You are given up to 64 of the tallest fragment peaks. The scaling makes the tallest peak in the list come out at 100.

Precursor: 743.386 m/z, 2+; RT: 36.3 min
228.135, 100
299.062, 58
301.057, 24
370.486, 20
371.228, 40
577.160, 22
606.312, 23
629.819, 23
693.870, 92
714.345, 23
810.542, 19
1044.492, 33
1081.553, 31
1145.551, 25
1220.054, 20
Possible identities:
* GAVLTTTQYGK[Lactyl]M[Oxidation]K, 25%
* another sequence or form, 75%
Explained peaks:
b3	228.135
y10++	629.819
y5	714.345
y8	1044.492
y9-CH4SO	1081.553
y9	1145.551

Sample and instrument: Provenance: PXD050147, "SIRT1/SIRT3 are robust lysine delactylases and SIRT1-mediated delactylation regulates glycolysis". The sample was prepared from Homo sapiens. The study asks whether the sirtuins SIRT1 and SIRT3 remove lysine lactylation (Kla) and which proteins they target. Proteins from wild-type, SIRT1 knockout and SIRT3 knockout HepG2 cells were digested, and lactylated or acetylated peptides were enriched with pan-specific antibodies and quantified. Sample details: strain: HepG2; material: cells; health: hepatoblastoma; genotype: wild type; extract: lysine lactylation peptide enrichment (pan anti-Kla). The enzyme used for digestion was trypsin. The spectra come from Q Exactive HF, and fragmentation was by HCD.